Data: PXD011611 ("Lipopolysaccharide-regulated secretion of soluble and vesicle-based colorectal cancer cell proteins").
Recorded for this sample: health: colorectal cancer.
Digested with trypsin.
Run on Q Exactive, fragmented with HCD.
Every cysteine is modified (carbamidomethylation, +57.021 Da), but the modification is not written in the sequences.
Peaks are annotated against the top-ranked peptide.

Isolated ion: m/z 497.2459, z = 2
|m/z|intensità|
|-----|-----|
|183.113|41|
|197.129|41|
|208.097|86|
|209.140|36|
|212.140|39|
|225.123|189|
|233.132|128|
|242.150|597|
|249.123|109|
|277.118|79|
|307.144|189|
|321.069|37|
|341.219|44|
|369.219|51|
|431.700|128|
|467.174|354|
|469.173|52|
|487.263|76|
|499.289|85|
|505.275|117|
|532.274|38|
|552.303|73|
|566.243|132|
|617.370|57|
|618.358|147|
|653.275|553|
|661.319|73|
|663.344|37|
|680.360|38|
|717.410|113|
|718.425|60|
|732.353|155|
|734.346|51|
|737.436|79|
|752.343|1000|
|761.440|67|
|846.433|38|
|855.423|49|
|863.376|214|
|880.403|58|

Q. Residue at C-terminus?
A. K = lysine.

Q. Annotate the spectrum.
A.
- y_2, 307.14
- y_3, 467.17
- y_4, 566.24
- y_5, 653.28
- y_6, 752.34
- y_7, 880.40
- b_2, 242.15
- b_3, 341.22
- y_7-NH3, 863.38
- y_7-H2O 2+, 431.70
- b_2-NH3, 225.12
- CC internal, 321.07

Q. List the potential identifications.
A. {"LQVSVCCK": "99%"}